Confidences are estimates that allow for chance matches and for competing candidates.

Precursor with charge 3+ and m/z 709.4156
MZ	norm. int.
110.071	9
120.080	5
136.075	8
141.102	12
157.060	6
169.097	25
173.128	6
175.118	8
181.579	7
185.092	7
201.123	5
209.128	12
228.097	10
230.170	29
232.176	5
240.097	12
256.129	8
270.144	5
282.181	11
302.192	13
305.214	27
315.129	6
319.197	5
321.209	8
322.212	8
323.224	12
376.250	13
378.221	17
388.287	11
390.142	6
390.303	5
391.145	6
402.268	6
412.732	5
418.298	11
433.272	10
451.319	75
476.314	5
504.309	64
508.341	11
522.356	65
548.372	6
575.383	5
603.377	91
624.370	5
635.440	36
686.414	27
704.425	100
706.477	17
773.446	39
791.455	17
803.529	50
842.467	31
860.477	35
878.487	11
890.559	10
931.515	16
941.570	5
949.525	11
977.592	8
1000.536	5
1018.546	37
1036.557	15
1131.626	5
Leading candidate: [TMTpro]-AGAVTSSASLSSPALAK[TMTpro] (prob. 99%)
Modifications: a TMTpro tag on the N-terminus and a TMTpro tag on K17; Chemical formula: C80[13C]14H162N20[15N]4O30; Calculated mass: 2125.2240 Da; Share of listed intensity explained: 75%; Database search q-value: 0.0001
Matched peaks: 141.102 = internal PA-CO; 169.097 = internal PA; 173.128 = internal VT-CO; 185.092 = internal SP; 201.123 = internal VT; 256.129 = internal SPA; 282.181 = internal PAL; 305.214 = whole tag; 376.250 = b1+; 402.268 = y5++; 433.272 = b2+; 451.319 = y1+; 476.314 = a3+; 504.309 = b3+; 522.356 = y2+; 575.383 = a4+; 603.377 = b4+; 635.440 = y3+; 686.414 = b5-H2O+; 704.425 = b5+; 706.477 = y4+; 773.446 = b6-H2O+; 791.455 = b6+; 803.529 = y5+; 860.477 = b7-H2O+; 878.487 = b7+; 890.559 = y6+; 931.515 = b8-H2O+; 949.525 = b8+; 977.592 = y7+; 1018.546 = b9-H2O+; 1036.557 = b9+; 1131.626 = b10-H2O+

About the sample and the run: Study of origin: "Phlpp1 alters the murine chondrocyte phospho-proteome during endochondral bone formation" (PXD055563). This one is from Mus musculus. Proteolytic enzyme: trypsin. These spectra were measured on Orbitrap Fusion Lumos.